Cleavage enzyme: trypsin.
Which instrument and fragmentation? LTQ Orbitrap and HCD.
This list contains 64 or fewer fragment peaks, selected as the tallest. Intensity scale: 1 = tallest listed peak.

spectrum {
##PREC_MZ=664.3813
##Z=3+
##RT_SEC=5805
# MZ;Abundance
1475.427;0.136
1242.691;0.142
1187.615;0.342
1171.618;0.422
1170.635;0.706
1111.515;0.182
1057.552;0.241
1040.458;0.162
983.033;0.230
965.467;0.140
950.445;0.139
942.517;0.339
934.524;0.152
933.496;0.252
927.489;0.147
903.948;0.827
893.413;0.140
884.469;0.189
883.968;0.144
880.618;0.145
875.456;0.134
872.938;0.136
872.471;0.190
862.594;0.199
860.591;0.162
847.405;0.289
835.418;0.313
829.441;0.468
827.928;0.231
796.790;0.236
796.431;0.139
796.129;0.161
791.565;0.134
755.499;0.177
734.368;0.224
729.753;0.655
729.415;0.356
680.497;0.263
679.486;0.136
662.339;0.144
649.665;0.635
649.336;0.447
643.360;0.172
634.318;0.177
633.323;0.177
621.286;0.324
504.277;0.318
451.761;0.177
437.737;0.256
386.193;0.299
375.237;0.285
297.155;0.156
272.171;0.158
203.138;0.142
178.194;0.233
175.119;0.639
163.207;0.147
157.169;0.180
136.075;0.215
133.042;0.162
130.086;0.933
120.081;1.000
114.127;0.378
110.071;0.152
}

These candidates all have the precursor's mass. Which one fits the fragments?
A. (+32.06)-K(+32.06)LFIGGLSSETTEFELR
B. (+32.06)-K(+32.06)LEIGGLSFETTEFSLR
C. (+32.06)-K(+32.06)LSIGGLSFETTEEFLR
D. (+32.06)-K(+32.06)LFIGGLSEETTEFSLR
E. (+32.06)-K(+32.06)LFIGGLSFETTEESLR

E, (+32.06)-K(+32.06)LFIGGLSFETTEESLR.

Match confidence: 90%
Fragment assignments: 175.119 [y1 +R] | 375.237 [y3 +SL] | 504.277 [y4 +E] | 633.323 [y5 +E] | 734.368 [y6 +T] | 835.418 [y7 +T] | 1111.515 [y9 +FE] | 680.497 [b6] | 880.618 [b8 +LS] | 862.594 [b8-H2O] | 120.081 [immonium F]